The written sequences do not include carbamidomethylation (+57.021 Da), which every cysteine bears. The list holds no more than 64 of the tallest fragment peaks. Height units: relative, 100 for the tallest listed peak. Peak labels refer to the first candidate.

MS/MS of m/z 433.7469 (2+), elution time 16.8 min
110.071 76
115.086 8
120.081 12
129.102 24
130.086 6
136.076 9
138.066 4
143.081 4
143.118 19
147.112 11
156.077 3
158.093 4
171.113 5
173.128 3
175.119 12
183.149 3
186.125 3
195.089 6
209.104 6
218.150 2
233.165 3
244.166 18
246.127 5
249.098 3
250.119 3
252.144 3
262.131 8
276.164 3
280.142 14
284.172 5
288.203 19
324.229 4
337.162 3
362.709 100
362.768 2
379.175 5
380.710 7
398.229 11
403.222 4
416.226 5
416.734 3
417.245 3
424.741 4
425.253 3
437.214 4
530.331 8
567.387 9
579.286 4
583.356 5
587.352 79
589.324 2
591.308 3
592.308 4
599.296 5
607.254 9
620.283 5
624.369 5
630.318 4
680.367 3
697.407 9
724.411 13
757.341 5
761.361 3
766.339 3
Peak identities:
175.119  y1 +R
288.203  y2 +L
417.245  y3 +E
530.331  y4 +L
587.352  y5 +G
724.411  y6 +H
362.709  y6++
398.229  y7++ +A
143.081  b2 +AA
280.142  b3 +H
337.162  b4 +G
579.286  b6 +LE
158.093  y1-NH3
262.131  b3-H2O
115.086  a2
252.144  a3
424.741  p-H2O++
143.118  internal-GL-CO
171.113  internal-GL
195.089  internal-HG
209.104  internal-AH
437.214  internal-HGLE
110.071  Imm-H
Assignment: AAHGLELR, confident
Mods: none
Elemental formula: C37H63N13O11
Calculated monoisotopic mass: 865.4770 Da
Explained intensity: 64%
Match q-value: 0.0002
From protein: Asparagine synthetase [glutamine-hydrolyzing] (Asns, Q61024)
Position in protein: 410-417
Taxon: Mus musculus
Observed mass: 865.479 Da
Residues the ladder does not order: none

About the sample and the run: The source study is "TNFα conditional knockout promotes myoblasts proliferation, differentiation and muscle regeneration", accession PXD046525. The sample derives from Mus musculus. The sample: material: primary myoblasts; genotype: floxed control (Tnf flox); time: 2 days differentiation; extract: cytoplasmic protein fraction. Protease for the digest: trypsin. How were the spectra acquired? On Orbitrap Exploris 480, using HCD.